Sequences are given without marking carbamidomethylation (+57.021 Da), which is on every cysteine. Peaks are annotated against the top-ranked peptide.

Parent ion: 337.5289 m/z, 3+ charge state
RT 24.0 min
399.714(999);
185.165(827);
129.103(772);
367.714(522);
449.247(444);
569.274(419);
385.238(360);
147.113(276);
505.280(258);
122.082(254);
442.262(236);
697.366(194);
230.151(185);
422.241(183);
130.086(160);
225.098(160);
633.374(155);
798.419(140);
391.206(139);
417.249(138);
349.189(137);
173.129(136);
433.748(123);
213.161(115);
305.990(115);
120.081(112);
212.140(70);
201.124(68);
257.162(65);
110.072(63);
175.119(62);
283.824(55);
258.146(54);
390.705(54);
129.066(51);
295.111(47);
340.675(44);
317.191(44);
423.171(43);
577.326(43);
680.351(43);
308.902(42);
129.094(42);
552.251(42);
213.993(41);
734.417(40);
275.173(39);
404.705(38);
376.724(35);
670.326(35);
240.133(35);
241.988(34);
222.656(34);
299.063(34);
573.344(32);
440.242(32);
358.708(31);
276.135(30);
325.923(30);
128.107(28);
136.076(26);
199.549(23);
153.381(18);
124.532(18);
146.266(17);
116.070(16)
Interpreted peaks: 147.113 = y1 | 275.173 = y2 | 422.241 = y3 | 569.274 = y4 | 697.366 = y5 | 349.189 = y5^2 | 798.419 = y6 | 399.714 = y6^2 | 449.247 = y7^2 | 213.161 = b2 | 129.103 = y1-H2O | 130.086 = y1-NH3 | 257.162 = y2-H2O | 258.146 = y2-NH3 | 505.280 = y4-CH4SO | 552.251 = y4-NH3 | 633.374 = y5-CH4SO | 680.351 = y5-NH3 | 317.191 = y5-CH4SO^2 | 340.675 = y5-NH3^2 | 734.417 = y6-CH4SO | 367.714 = y6-CH4SO^2 | 390.705 = y6-H2O^2 | 417.249 = y7-CH4SO^2 | 440.242 = y7-H2O^2 | 185.165 = a2 | 173.129 = internal VT-CO | 201.124 = internal VT | 212.140 = internal TK-H2O | 230.151 = internal TK | 276.135 = internal FQ | 295.111 = internal M[Oxidation]F | 423.171 = internal M[Oxidation]FQ | 120.081 = imm(F)
Matches:
1. LVTKM[Oxidation]FQK (confidence 0.99)
Modifications: oxidation on M5 | Formula: C46H79N11O12S | Source protein: Pachytene checkpoint protein 2 homolog (TRIP13, Q15645) | Residues: 228-235 | Taxon: Homo sapiens | Order not shown by the fragments: none

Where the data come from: The sample was obtained from Homo sapiens. Proteins were subjected to digestion with trypsin. MS/MS fragmentation: HCD.